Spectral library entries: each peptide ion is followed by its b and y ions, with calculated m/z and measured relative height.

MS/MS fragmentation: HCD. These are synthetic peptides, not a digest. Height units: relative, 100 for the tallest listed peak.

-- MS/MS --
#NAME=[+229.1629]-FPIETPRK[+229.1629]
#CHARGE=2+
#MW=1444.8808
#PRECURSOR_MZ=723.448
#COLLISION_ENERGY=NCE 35
#MZ	rel. int.	label
376.276	27	y1
377.239	69	b1
474.291	5	b2
535.332	16	y7++
629.430	13	y3
716.418	16	b4
730.477	15	y4
817.466	8	b5
859.520	6	y5
1069.657	100	y7

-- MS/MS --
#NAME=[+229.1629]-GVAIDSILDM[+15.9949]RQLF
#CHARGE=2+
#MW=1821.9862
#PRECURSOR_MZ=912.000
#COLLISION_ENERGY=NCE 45
#MZ	rel. int.	label
166.086	14	y1
279.170	4	y2
287.192	86	b1
386.260	83	b2
457.297	95	b3
563.330	20	y4
570.381	35	b4
685.408	100	b5
772.440	69	b6
885.524	21	b7
998.608	9	b8
1113.635	14	b9

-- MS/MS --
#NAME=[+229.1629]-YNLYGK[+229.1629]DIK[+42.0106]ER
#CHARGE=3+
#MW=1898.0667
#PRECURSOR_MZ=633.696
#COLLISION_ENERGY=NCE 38
#MZ	rel. int.	label
175.119	96	y1
304.162	7	y2
393.234	27	b1
474.267	8	y3
507.276	40	b2
558.832	9	y7++
587.351	73	y4
599.355	9	b6++
620.361	34	b3
640.364	13	y8++
656.869	100	b7++
696.906	11	y9++
702.378	8	y5
713.411	20	b8++
753.927	17	y10++
783.424	12	b4
798.464	10	b9++
840.445	6	b5
862.985	35	b10++
1116.657	5	y7

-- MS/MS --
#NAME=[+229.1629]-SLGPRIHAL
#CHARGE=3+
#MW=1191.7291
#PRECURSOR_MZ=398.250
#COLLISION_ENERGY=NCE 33
#MZ	rel. int.	label
132.102	16	y1
203.139	11	y2
317.202	8	b1
340.198	2	y3
370.734	57	b5++
427.276	29	b6++
430.286	6	b2
487.308	11	b3
495.806	100	b7++
531.325	11	b8++
763.457	1	y7
853.546	3	b6